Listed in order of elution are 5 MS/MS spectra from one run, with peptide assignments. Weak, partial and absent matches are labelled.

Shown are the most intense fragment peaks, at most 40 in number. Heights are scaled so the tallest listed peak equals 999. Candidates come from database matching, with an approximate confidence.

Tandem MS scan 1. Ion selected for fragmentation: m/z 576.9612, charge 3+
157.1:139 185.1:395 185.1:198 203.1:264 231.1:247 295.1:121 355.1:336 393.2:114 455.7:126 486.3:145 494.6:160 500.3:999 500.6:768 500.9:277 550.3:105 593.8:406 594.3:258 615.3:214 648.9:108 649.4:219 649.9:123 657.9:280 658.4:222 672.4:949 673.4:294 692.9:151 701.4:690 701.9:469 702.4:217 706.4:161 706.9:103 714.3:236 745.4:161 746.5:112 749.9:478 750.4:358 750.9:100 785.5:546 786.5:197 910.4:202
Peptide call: DIVDVMLDVMHKQ(+0.98)GK
Probability: 35%
Also possible: something else [65%]
Peak labels: 500.6 is b9 2+, 594.3 is y10 2+, 701.4 is y12 2+

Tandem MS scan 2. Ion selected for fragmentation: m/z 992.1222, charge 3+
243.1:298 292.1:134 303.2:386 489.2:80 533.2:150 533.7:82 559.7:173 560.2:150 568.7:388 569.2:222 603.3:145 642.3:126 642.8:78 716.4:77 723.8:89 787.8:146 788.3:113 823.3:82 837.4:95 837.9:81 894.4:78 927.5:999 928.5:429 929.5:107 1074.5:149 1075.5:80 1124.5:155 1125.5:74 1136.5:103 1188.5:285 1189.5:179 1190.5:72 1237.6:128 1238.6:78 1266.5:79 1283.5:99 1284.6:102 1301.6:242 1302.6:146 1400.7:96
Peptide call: VLNLYFLDSGDYSSVPYMEGYDWIK
Probability: 55%
Also possible: something else [45%]
Peak labels: 243.1 is y2-NH3, 603.3 is b5, 787.8 is y13 2+ or b14 2+, 837.4 is b15 2+, 1237.6 is b11, 1238.6 is b11 M+1, 1283.5 is y10-H2O, 1284.6 is y10-NH3, 1301.6 is y10, 1302.6 is y10 M+1, 1400.7 is y11 or b12

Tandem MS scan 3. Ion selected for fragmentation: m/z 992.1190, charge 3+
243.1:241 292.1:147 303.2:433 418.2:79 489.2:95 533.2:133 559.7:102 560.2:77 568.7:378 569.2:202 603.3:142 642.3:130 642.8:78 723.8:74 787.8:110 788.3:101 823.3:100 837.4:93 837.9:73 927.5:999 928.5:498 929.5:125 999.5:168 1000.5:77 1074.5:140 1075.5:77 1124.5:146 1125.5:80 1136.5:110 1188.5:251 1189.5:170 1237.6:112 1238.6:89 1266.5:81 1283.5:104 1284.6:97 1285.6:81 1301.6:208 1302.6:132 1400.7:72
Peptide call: NGGGRGNWGTTEDDIPPTSEEPTTEVEK isolated at M+1
Probability: 50%
Also possible: something else [50%]
Peak labels: 303.2 is y5 2+, 642.8 is b13-H2O 2+, 1266.5 is y23 2+, 1400.7 is b14-NH3

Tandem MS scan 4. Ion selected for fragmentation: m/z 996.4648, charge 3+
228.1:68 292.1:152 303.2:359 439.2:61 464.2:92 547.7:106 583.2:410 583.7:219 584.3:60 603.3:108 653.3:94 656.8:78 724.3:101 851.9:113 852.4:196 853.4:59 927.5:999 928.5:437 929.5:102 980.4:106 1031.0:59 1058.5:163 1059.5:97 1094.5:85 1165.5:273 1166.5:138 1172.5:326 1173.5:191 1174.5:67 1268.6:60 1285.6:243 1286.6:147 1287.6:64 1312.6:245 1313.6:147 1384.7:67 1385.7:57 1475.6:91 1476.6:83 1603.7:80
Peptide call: FRFPFFSSSPSPPPSDSPANQSSTNSSK
Probability: 20%
Also possible: NINVNVVC(+45.99)PGFIASDMTAELGEDM(+15.99)EKK isolated at M+1 [10%]; something else [70%]
The fragments do not clearly separate these candidates.
Peak labels for the leading candidate: 303.2 is y3-H2O, 1172.5 is a10, 1384.7 is b12, 1385.7 is b12 M+1, 1603.7 is y16

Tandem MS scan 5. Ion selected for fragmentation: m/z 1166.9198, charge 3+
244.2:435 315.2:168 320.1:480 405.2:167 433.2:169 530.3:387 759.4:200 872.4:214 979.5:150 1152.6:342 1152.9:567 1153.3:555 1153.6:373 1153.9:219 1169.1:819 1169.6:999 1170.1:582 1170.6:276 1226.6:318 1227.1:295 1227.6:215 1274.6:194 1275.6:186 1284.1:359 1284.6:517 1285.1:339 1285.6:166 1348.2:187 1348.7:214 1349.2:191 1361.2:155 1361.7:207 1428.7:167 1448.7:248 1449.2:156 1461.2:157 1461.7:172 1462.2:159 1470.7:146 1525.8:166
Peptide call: unidentified

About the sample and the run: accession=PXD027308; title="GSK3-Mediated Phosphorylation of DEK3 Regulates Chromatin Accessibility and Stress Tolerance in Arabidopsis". Species sampled: Arabidopsis thaliana. Sample conditions: material: seedling nuclei; time: 10 days old; treatment: GFP immunoprecipitation; extract: anti-GFP pull-down of cross-linked nuclear extract. Peptides were produced with trypsin as the protease. Setup: Q Exactive, HCD. Fragment m/z values are accurate only to about 0.5.